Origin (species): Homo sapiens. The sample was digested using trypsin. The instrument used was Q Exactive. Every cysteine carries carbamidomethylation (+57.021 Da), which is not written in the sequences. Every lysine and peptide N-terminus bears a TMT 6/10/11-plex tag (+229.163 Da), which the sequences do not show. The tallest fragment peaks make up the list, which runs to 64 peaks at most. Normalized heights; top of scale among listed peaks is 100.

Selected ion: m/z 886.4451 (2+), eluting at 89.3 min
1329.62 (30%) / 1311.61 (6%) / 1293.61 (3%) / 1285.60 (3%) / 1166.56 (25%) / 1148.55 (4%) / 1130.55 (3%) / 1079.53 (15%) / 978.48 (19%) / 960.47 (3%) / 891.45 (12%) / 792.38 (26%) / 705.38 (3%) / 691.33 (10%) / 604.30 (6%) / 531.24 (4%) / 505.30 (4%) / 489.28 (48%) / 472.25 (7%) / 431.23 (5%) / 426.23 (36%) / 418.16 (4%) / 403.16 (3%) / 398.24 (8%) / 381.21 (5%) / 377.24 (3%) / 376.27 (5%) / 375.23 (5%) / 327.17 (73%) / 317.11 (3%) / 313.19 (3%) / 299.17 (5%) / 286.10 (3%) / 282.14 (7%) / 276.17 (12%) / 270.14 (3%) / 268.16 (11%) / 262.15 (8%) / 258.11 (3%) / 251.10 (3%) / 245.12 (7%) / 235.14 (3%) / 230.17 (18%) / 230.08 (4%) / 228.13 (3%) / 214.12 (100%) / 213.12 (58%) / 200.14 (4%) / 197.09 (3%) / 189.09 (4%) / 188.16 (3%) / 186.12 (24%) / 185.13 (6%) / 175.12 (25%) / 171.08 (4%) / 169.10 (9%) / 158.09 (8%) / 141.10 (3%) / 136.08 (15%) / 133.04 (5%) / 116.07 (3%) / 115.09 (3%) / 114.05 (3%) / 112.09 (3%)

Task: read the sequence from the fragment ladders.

The precursor has m/z 886.4451 and charge 2+, which gives a neutral mass of 1770.876 Da.

y series, read from the C-terminus, beginning at water plus a proton (19.018):
y1 175.12: +156.10 = R
y2 262.15: +87.03 = S
y3 375.23: +113.08 = L/I
y4 489.28: +114.05 = N
y5 604.30: +115.02 = D
y6 691.33: +87.03 = S
y7 792.38: +101.05 = T
y8 891.45: +99.07 = V
y9 978.48: +87.03 = S
y10 1079.53: +101.05 = T
y11 1166.56: +87.03 = S
y12 1329.62: +163.06 = Y
Between the last y ion and the whole peptide (MH+): 442.26 = tentatively N + V, after taking off the terminal +229.16, order unknown

Result: [gap 442.26]YSTSVTSDNLSR, incomplete where a mass is shown. L stands for leucine or isoleucine, which have the same mass.

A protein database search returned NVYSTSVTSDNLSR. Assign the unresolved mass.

The gap of 442.26 is (tmt)-NV, calculated 442.274.
Peptide mass: 1770.895 Da (calculated).

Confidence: 0.90
Peak labels:
y1+ 175.12
y2+ 262.15
y3+ 375.23
y4+ 489.28
y5+ 604.30
y6+ 691.33
y7+ 792.38
y8+ 891.45
y9+ 978.48
y10+ 1079.53
y11+ 1166.56
y12+ 1329.62
y1-NH3+ 158.09
y2-NH3+ 245.12
y4-NH3+ 472.25
y9-H2O+ 960.47
y11-H2O+ 1148.55
y12-H2O+ 1311.61
int. SDN 317.11
int. TSDN 418.16
imm. R-NH3 112.09
imm. Y 136.08
whole tag 230.17